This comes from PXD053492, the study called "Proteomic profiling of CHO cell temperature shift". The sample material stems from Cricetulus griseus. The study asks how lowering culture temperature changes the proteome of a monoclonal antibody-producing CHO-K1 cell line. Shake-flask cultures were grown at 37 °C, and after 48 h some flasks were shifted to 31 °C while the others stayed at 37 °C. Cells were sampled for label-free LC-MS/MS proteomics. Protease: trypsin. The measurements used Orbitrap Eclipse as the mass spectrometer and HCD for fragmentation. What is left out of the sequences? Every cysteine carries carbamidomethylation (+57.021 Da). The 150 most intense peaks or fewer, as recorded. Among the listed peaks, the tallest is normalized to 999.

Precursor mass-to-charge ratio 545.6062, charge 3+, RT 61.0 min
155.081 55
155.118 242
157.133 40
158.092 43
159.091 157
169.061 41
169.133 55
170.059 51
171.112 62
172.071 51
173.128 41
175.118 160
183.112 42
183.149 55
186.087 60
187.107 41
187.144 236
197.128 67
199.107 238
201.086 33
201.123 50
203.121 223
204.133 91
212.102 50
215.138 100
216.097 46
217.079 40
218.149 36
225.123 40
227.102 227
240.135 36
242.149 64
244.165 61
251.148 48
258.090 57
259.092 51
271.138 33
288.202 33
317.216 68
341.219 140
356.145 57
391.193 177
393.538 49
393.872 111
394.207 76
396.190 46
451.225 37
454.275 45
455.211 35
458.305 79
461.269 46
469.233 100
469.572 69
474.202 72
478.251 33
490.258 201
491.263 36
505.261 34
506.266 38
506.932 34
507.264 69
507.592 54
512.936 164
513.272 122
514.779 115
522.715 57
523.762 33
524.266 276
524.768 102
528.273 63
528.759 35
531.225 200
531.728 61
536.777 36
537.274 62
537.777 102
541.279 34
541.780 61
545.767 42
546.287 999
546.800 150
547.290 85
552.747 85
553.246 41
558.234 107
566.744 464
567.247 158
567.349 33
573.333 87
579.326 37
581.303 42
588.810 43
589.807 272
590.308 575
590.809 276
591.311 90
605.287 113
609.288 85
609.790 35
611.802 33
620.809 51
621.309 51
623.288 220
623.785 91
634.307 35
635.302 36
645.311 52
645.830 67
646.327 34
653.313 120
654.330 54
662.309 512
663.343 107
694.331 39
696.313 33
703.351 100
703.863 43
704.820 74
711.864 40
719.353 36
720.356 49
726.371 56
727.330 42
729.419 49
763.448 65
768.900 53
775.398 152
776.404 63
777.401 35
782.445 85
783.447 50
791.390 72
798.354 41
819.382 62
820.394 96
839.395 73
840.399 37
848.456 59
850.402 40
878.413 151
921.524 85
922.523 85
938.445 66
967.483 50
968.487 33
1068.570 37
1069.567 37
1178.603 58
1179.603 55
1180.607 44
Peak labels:
589.81,y11++
203.12,a2
175.12,y1
922.52,y9 isotope
921.52,y9
458.31,y4
763.45,y7
1178.60,y11
1179.60,y11 isotope
654.33,y12++
645.31,y12-H2O++
461.27,y9++
1180.61,y11 2nd isotope
158.09,y1-NH3
694.33,y13-NH3++
541.28,y10++
288.20,y2
Best hit: VMPEPCTGPAHGLLR, strong
Modified residues: only the fixed ones
Monoisotopic mass: 1633.8069 Da
Cleavages seen: 8 of 14
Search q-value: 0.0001
Neutral mass: 1633.797 Da
Another precursor seems to contribute: AEKDEPGAWEETFK, charge 3, m/z 546.25; its peaks: b2 201.09, y4 524.27, y5 653.31, b8 798.35, y6 839.40